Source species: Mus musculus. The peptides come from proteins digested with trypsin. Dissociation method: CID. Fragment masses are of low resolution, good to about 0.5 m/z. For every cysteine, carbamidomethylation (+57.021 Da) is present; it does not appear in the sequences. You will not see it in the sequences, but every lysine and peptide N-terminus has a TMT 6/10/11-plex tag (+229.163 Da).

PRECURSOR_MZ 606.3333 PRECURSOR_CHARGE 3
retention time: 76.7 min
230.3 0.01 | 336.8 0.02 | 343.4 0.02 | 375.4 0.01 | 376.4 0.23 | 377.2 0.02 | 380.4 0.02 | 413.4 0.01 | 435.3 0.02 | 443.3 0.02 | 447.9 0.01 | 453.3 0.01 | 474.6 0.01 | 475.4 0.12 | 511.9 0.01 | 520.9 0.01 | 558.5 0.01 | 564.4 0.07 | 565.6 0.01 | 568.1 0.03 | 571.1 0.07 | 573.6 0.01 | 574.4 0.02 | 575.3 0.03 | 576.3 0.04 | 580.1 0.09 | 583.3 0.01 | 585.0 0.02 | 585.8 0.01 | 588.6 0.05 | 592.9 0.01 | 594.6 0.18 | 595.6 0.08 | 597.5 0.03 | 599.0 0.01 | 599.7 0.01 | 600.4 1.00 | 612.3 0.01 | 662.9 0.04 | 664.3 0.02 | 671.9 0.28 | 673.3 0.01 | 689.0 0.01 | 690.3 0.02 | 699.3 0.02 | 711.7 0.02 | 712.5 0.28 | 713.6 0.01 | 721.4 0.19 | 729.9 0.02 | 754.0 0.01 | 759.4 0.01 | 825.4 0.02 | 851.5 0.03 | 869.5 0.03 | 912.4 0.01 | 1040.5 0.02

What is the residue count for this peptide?
Residue count: 12.

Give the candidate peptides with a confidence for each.
FVADYSQSNTVK
Reliability: 99%
Next best: n/a

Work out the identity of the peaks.
parent-H2O+++ at 600.4; b11-H2O++ or y11-NH3++ at 712.5; y1 at 376.4; y2 at 475.4; b8++ at 564.4; y3 at 576.3; y4 at 690.3; b5 at 825.4

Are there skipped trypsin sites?
Count: 0.

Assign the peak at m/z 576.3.
mz=576.3; ion=y3; description=the last 3 residues (TVK), charge 1+